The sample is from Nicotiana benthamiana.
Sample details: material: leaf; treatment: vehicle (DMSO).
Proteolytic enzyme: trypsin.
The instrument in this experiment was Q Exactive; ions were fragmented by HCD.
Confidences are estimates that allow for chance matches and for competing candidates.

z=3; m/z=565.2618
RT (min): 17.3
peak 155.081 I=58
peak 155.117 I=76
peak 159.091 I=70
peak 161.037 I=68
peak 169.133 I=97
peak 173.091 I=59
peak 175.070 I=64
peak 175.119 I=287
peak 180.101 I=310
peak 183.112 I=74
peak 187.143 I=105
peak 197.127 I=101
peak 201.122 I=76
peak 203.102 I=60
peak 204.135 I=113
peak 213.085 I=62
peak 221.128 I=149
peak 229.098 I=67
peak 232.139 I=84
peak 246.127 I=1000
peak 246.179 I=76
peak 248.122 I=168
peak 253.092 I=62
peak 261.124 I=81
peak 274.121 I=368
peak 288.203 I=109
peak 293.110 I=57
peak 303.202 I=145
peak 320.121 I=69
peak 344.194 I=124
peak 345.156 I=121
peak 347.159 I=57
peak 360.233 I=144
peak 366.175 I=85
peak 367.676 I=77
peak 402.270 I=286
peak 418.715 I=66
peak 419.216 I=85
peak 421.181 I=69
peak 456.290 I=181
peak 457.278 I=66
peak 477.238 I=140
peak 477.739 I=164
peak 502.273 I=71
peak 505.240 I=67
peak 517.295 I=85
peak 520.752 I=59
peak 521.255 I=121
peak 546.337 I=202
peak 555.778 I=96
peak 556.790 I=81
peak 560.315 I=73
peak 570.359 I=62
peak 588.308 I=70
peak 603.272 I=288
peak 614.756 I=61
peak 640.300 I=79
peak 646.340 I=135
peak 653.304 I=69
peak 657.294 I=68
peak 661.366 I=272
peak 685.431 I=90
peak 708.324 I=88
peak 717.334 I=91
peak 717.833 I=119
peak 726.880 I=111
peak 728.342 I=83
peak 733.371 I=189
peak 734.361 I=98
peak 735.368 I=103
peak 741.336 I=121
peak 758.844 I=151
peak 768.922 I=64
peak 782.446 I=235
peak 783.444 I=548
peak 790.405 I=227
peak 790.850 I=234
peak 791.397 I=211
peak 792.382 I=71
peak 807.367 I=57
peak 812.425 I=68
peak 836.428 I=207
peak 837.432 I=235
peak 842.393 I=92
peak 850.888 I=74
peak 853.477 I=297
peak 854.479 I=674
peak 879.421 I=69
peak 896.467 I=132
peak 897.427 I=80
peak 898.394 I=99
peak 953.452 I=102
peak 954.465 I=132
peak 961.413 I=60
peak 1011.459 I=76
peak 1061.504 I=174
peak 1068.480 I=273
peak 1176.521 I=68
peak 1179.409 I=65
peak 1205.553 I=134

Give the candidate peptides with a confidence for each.
LM(ox)EVHGDYSEDVGVK
Certainty: 99%
Alternatives: n/a

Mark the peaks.
197.127 = b2-CH4SO | 246.179 = y2 | 261.124 = b2 | 303.202 = y3 | 402.270 = y4 | 517.295 = y5 | 603.272 = y11++ | 646.340 = y6 | 708.324 = y13-H2O++ | 717.334 = y13++ | 717.833 = y13++ 13C | 733.371 = y7 | 758.844 = y14-CH4SO++ | 790.850 = y14++ | 879.421 = y8-NH3 | 961.413 = b8 | 1011.459 = y9 | 1068.480 = y10 | 1205.553 = y11

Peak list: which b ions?
b2 and b8.

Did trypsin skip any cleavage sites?
No, none.

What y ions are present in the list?
y2, y3, y4, y5, y6, y7, y9, y10, y11, y13 and y14.

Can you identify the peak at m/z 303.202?
The peak at m/z 303.202 comes from y3, that is, the last 3 residues (GVK), charge 1+.